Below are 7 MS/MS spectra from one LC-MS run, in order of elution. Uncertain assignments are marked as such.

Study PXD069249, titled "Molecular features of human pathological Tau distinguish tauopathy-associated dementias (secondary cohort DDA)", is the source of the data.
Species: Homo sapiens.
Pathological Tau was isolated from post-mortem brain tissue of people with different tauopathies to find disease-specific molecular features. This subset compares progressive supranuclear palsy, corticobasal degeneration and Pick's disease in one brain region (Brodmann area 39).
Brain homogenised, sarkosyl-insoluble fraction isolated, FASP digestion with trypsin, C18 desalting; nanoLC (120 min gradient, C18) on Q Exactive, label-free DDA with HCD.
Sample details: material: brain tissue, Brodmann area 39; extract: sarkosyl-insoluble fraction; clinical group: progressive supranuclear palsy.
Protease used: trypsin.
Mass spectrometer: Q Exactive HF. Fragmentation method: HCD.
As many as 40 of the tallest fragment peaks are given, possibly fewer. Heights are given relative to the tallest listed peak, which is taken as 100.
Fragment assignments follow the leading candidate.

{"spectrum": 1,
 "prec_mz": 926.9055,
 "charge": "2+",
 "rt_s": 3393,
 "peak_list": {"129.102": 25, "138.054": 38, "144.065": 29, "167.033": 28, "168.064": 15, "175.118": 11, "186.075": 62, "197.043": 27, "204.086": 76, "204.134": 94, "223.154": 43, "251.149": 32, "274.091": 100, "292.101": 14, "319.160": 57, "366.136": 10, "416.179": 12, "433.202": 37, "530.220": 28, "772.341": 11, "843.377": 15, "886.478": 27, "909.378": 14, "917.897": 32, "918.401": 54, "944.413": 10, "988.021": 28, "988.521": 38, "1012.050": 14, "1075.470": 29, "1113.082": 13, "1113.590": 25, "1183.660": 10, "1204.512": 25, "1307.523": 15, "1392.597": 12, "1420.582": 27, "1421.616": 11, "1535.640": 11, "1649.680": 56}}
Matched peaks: {"y2 +GK": 204.134, "y3 +N[+0.9840]": 319.160, "y4 +N": 433.202, "y8": 909.378, "b4": 530.220, "b6 +EI": 772.341, "b7 +A": 843.377, "b9 +TM": 1075.470, "b10 +E": 1204.512, "b11 +C": 1307.523, "b14 +INN[+0.9840]": 1649.680, "y1-H2O": 129.102, "y4-NH3": 416.179, "precursor-H2O++": 917.897, "precursor-H2O++ isotope": 918.401}
Likeliest peptide: EREDEIATMECINN[+0.9840]GK, probability 99%
Modified residues: deamidation on N14 | Precursor mass error: -0.8 ppm

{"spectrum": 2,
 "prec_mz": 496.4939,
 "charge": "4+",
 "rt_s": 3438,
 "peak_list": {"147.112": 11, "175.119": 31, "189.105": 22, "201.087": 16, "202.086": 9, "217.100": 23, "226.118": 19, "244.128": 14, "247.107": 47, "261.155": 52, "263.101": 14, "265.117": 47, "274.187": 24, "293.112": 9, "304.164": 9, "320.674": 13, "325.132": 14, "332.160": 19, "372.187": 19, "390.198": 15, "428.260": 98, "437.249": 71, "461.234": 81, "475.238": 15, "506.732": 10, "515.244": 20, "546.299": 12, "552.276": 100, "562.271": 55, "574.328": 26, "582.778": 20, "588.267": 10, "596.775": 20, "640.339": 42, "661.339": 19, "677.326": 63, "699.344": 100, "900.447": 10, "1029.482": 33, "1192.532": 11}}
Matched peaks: {"y1 +K": 147.112, "y2 +N": 261.155, "y3 +E": 390.198, "y4 +A": 461.234, "y6 +CI": 677.326, "b8": 900.447, "b9 +E": 1029.482, "b9++": 515.244, "b10++ +Y": 596.775, "y2-NH3": 244.128, "y3-H2O": 372.187, "b9-NH3++": 506.732, "b10-NH3++": 588.267}
Likeliest peptide: KVDKNDEAEYICIAENK with an M+1 precursor, probability 99%
Modified residues: none

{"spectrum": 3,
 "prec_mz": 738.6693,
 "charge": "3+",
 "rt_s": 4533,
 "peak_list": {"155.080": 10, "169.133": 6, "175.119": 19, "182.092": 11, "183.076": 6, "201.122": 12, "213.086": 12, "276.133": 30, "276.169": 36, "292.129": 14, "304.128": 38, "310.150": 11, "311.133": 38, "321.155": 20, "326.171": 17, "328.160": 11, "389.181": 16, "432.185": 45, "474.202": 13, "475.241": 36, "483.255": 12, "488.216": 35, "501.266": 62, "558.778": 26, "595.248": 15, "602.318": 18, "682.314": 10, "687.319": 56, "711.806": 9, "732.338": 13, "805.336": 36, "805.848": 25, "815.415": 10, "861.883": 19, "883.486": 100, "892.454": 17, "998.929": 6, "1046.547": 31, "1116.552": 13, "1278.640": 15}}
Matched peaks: {"y1 +R": 175.119, "y3 +HY": 475.241, "y5 +PD": 687.319, "y6 +K": 815.415, "y9 +GPF": 1116.552, "y9++": 558.778, "y14++": 805.336, "y15++ +L": 861.883, "b3 +QAQ": 328.160, "y2-NH3": 321.155, "y17-NH3++": 998.929, "b2-H2O": 182.092, "b2-NH3": 183.076, "b3-H2O": 310.150, "b3-NH3": 311.133, "b4-NH3": 474.202, "precursor-H2O+++": 732.338}
Likeliest peptide: QAQYLGMSCDGPFKPDHYR with an M+1 precursor, probability 90%
Modified residues: none

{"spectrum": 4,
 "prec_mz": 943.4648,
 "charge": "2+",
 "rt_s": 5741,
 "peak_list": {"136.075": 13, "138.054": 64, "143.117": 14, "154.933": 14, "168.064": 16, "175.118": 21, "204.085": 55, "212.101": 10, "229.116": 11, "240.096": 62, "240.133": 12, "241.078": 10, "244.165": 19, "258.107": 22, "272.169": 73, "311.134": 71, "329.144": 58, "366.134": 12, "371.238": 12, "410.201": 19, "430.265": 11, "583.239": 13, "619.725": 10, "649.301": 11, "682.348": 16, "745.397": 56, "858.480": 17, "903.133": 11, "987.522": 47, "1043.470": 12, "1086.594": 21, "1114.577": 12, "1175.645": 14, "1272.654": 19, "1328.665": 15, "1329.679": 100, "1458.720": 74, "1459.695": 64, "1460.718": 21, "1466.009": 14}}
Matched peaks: {"y1 +R": 175.118, "y2 +P": 272.169, "y3 +V": 371.238, "y6 +SC[+71.0371]L": 745.397, "y7 +L": 858.480, "y8 +E": 987.522, "y9 +V": 1086.594, "y11 +GE": 1272.654, "y12 +G": 1329.679, "y13 +E": 1458.720, "b2 +EQ": 258.107, "b3 +A": 329.144, "b2-H2O": 240.096, "b2-NH3": 241.078, "b3-H2O": 311.134, "b4-H2O": 410.201, "VE internal": 229.116}
Likeliest peptide: EQAVEGGEVELSC[+71.0371]LVPR, probability 70%

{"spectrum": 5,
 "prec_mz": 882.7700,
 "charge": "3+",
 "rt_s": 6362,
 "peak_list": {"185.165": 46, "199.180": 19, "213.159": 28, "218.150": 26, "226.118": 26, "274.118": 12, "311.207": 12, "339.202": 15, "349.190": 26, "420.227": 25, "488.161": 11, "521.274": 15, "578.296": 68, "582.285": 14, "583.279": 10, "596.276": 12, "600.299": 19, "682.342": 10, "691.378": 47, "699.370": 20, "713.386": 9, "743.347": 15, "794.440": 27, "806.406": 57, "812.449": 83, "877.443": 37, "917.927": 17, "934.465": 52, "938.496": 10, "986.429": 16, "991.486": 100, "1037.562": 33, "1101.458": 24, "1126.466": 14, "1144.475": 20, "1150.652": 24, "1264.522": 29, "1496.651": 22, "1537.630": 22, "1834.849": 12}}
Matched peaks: {"y2 +AK": 218.150, "y3 +M": 349.190, "y4 +A": 420.227, "y5 +T": 521.274, "y6 +G": 578.296, "y7 +I": 691.378, "y8 +D": 806.406, "y9 +A": 877.443, "y10 +G": 934.465, "y11 +G": 991.486, "y20": 1834.849, "y20++": 917.927, "b2 +VL": 213.159, "b6": 699.370, "b7 +L": 812.449, "b6-NH3": 682.342, "b7-H2O": 794.440, "a2": 185.165}
Likeliest peptide: VLEDNKLP[+15.9949]GAICS[-18.0106]LTCGGADIGTAMAK, probability 40%

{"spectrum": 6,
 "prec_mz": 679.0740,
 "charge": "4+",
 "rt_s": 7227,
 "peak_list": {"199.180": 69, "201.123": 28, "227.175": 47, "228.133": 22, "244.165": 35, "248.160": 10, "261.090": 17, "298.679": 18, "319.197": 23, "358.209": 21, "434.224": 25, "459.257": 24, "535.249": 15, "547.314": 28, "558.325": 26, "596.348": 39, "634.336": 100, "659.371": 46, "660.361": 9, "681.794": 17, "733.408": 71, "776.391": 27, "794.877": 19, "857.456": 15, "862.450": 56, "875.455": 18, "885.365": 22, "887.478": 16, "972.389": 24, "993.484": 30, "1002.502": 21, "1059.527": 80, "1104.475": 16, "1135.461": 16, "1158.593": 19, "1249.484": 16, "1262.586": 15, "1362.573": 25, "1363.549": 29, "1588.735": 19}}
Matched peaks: {"y2 +TK": 248.160, "y3 +A": 319.197, "y4 +D": 434.224, "y6 +SL": 634.336, "y7 +V": 733.408, "y8 +E": 862.450, "y9 +M": 993.484, "b2 +LI": 227.175, "b13": 1588.735, "b13++": 794.877, "a2": 199.180, "SL internal": 201.123, "LN internal": 228.133, "EM internal": 261.090}
Likeliest peptide: LILNYSPRDEEEEMMEVSLDATK with an M+1 precursor, probability 90%
Modified residues: none

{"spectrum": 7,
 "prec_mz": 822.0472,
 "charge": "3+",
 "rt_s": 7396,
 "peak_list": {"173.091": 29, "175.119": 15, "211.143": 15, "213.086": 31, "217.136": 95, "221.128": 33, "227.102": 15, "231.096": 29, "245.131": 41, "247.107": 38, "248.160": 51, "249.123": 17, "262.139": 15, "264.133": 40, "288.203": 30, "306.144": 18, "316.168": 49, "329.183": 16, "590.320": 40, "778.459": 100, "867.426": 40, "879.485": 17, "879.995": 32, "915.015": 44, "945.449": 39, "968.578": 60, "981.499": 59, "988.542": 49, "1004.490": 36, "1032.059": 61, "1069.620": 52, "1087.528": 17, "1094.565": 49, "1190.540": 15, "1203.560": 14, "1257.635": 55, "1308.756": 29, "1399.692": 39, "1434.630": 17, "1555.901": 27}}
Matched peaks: {"y1 +R": 175.119, "y2 +L": 288.203, "y7": 867.426, "y8 +H": 1004.490, "y10 +GE": 1190.540, "y12 +EN[+0.9840]": 1434.630, "y17++": 945.449, "a2": 264.133}
Likeliest peptide: QYPWGVAEVEN[+0.9840]GEHCDFTILR, probability 70%